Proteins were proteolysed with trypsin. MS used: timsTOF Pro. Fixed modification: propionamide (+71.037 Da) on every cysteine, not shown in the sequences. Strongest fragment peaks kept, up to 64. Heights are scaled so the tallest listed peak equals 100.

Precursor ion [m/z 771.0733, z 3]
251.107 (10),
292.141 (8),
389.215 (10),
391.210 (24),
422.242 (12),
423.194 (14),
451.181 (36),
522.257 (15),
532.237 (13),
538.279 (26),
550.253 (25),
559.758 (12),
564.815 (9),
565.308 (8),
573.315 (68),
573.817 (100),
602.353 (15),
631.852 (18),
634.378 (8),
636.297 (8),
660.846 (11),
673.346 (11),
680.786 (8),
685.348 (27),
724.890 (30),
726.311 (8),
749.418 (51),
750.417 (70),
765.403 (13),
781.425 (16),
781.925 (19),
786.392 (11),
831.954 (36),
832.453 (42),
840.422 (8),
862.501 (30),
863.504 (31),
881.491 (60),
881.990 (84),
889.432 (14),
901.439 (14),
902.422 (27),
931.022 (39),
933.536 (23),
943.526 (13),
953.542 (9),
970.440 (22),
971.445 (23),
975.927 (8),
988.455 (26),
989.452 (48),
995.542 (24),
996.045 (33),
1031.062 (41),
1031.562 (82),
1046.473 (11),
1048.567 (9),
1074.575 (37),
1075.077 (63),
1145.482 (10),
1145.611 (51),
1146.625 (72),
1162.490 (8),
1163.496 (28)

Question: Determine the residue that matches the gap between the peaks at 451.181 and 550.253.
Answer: The separation is 99.072, consistent with valine (V) at residue mass 99.068.

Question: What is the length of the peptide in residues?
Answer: Its length is 20 residues.

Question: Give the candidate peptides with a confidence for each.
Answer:
* YSAEVVTLWYRPPDVLFGAK (0.99)

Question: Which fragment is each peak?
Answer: 251.107: b2+, 422.242: y4+, 451.181: b4+, 522.257: a5+, 532.237: b5-H2O+, 550.253: b5+, 631.852: y11++, 724.890: y12++, 749.418: y7+, 765.403: precursor-NH3+++, 781.425: y13++, 781.925: y13++ isotope, 831.954: y14++, 832.453: y14++ isotope, 881.491: y15++, 881.990: y15++ isotope, 931.022: y16++, 943.526: y9+, 995.542: y17++, 996.045: y17++ isotope, 1031.062: y18++, 1031.562: y18++ isotope, 1074.575: y19++, 1075.077: y19++ isotope